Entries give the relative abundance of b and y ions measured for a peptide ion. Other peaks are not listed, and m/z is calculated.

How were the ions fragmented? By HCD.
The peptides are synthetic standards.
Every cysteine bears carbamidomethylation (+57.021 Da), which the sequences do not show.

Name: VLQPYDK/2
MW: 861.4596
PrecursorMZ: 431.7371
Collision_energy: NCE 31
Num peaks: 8
147.113 220 y1
213.160 270 b2
262.140 430 y2
341.218 50 b3
425.203 220 y3
522.256 999 y4
650.314 100 y5
763.398 130 y6

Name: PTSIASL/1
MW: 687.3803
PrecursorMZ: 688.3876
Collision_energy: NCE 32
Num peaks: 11
132.102 26 y1
199.108 384 b2
219.134 141 y2
286.140 999 b3
290.171 141 y3
399.224 461 b4
403.255 26 y4
470.261 269 b5
490.287 26 y5
557.293 154 b6
591.335 26 y6

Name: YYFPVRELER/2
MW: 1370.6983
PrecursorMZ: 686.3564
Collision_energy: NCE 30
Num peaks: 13
175.119 999 y1
304.162 90 y2
327.134 799 b2
417.246 200 y3
449.759 250 y7^2
474.202 90 b3
523.293 200 y8^2
546.288 40 y4
604.825 150 y9^2
898.510 160 y7
955.467 160 b7
1068.551 40 b8
1197.594 689 b9